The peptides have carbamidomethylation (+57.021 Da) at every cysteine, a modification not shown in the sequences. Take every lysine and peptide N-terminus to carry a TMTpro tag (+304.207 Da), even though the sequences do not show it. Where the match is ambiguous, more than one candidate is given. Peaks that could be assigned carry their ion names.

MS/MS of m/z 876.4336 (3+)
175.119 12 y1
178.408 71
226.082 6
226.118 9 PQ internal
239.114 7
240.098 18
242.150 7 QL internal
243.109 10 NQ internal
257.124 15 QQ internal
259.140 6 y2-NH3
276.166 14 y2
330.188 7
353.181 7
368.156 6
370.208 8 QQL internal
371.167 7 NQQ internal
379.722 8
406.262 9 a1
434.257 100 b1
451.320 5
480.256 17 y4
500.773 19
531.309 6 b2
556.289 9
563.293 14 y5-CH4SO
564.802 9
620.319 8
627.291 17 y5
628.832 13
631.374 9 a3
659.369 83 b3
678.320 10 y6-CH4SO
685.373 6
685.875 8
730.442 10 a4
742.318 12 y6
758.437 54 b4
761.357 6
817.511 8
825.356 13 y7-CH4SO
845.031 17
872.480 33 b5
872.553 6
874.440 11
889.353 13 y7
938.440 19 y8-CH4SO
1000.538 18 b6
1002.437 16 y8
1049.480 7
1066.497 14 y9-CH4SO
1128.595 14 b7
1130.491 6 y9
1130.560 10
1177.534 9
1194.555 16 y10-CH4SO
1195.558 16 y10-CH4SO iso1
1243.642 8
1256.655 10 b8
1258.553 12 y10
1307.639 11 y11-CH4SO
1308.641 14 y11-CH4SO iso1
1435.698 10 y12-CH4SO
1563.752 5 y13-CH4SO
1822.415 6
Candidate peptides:
1) EPQVNQQQLQQLM[Oxidation]DM[Oxidation]GFTR, 0.99
Mods: oxidation on M13 and oxidation on M15; Theoretical neutral mass: 2626.2804 Da; Error: -0.5 ppm; Matched intensity: 69%; Bonds covered: 17 of 18; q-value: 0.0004; Neutral mass: 2626.279 Da; Order not shown by the fragments: G16-F17

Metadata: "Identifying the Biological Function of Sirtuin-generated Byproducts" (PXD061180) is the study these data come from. The sample derives from Homo sapiens. Conditions of this sample: strain: HCT116; material: cell lysate; extract: soluble fraction after 48-58 °C heat gradient; multiplexed treatments: water control, O-acetyl-ADP-ribose, ADP-ribose, nicotinamide, NAD, AMP (1 mM each). Proteolysis: trypsin. Mass spectrometer: Orbitrap Fusion Lumos. Fragmentation method: HCD.